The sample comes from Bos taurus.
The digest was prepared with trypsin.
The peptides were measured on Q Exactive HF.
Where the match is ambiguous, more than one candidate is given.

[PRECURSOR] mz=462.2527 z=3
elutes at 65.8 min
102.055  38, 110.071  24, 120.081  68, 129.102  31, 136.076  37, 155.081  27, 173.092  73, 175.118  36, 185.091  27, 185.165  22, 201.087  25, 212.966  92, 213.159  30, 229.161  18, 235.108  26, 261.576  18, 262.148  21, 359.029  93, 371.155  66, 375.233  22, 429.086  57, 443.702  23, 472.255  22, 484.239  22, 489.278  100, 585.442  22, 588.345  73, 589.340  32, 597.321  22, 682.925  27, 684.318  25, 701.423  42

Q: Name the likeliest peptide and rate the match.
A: AEPSADLLVNLSR
Match probability: 99%
Also possible: none found

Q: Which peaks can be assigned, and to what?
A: 175.118 = y1, 262.148 = y2, 375.233 = y3, 489.278 = y4, 588.345 = y5, 701.423 = y6, 201.087 = b2, 684.318 = b7, 472.255 = y4-NH3, 173.092 = a2, 371.155 = int. PSAD, 484.239 = int. PSADL, 597.321 = int. PSADLL, 102.055 = imm E

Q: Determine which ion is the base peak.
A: What appears at m/z 489.278 is y4, namely the last 4 residues (NLSR), charge 1+.

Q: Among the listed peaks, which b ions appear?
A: b2 and b7.

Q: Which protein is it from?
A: Single Ig and TIR domain containing (SIGIRR, A0A3Q1LRV5), residues 301 to 313.

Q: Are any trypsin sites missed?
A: The peptide contains none.